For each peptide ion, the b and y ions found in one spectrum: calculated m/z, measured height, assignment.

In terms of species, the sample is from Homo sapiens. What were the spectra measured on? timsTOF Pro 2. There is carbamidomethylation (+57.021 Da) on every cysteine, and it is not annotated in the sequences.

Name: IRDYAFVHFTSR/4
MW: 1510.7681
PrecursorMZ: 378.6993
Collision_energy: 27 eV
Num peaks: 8
193.113 8 b3 2+
324.167 90 y5 2+
385.219 54 b3
510.267 61 y4
548.283 100 b4
619.320 54 b5
647.326 83 y5
746.394 25 y6

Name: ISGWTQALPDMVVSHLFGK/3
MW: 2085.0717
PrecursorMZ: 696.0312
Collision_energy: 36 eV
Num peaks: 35
204.134 13 y2
351.203 65 y3
394.227 22 y7 2+
444.224 27 b4
464.287 24 y4
509.281 22 y9 2+
545.272 12 b5
566.795 14 y10 2+
601.346 33 y5
615.321 59 y11 2+
671.863 42 y12 2+
673.330 14 b6
688.378 45 y6
707.382 24 y13 2+
744.367 72 b7
771.411 42 y14 2+
787.446 64 y7
821.935 29 y15 2+
857.452 28 b8
868.445 19 b16 2+
886.515 36 y8
914.974 15 y16 2+
941.980 17 b17 2+
943.485 35 y17 2+
970.490 20 b18 2+
987.001 16 y18 2+
1017.555 15 y9
1069.531 16 b10
1132.582 29 y10
1200.572 12 b11
1229.635 100 y11
1299.640 9 b12
1342.719 9 y12
1413.756 6 y13
1541.814 7 y14

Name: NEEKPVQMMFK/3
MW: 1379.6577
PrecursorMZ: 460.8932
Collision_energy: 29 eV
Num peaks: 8
342.664 59 y5 2+
440.725 72 y7 2+
556.262 14 y4
684.321 63 y5
697.352 43 b6
783.389 39 y6
880.442 14 y7
956.451 100 b8

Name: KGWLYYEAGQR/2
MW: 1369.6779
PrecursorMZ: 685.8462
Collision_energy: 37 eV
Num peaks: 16
360.199 21 y3
372.203 16 b3
431.236 33 y4
485.287 11 b4
560.279 26 y5
648.350 20 b5
723.342 26 y6
811.414 15 b6
886.405 100 y7
940.456 16 b7
999.489 47 y8
1011.493 13 b8
1068.515 17 b9
1185.569 9 y9
1196.573 9 b10
1242.590 13 y10

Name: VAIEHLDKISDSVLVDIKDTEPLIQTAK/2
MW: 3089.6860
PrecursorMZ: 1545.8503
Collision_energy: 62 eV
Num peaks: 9
550.298 100 b5
663.382 99 b6
673.424 67 y6
770.477 95 y7
899.520 78 y8
1000.567 11 y9
1221.647 24 b11
1308.679 28 b12
1407.748 79 b13

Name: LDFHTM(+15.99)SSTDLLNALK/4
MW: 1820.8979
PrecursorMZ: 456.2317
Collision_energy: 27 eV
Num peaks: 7
147.113 5 y1
331.234 65 y3
445.277 84 y4
558.361 42 y5
604.813 52 y11 2+
632.779 47 b11 2+
689.321 100 b12 2+

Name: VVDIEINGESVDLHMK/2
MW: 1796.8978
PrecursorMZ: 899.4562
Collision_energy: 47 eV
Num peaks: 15
415.212 35 y3
427.255 70 b4
528.296 100 y4
556.298 52 b5
643.323 31 y5
669.382 44 b6
742.392 37 y6
783.425 35 b7
829.424 38 y7
840.446 68 b8
958.466 21 y8
1015.488 25 y9
1129.531 72 y10
1242.615 47 y11
1371.657 32 y12

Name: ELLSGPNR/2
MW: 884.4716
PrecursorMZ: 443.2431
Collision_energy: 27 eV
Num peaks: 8
243.134 10 b2
356.218 29 b3
386.215 50 y3
443.236 61 y4
443.250 28 b4
530.268 100 y5
643.352 98 y6
756.436 26 y7

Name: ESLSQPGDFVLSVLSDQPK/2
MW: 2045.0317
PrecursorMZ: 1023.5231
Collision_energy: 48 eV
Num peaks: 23
330.166 37 b3
372.224 33 y3
417.198 100 b4
487.251 23 y4
545.257 62 b5
574.283 97 y5
642.309 41 b6
687.367 55 y6
699.331 25 b7
786.436 35 y7
814.358 35 b8
873.468 52 y8
961.426 15 b9
986.552 85 y9
1060.495 38 b10
1085.620 57 y10
1173.579 14 b11
1232.688 25 y11
1260.611 19 b12
1347.715 32 y12
1359.679 22 b13
1404.737 19 y13
1501.790 29 y14

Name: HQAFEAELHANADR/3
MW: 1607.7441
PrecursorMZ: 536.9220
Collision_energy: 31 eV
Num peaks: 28
266.125 49 b2
290.146 28 y2
337.162 28 b3
342.165 70 y6 2+
342.659 91 b6 2+
361.183 43 y3
398.707 25 y7 2+
463.228 48 y8 2+
475.226 66 y4
484.230 19 b4
498.746 32 y9 2+
532.251 7 b9 2+
546.263 100 y5
563.268 32 y10 2+
613.273 23 b5
624.791 31 b11 2+
636.802 53 y11 2+
672.321 56 y12 2+
683.322 17 y6
684.310 88 b6
717.823 34 b13 2+
736.350 51 y13 2+
796.406 27 y7
813.353 89 b7
925.449 34 y8
926.437 34 b8
996.486 30 y9
1125.528 37 y10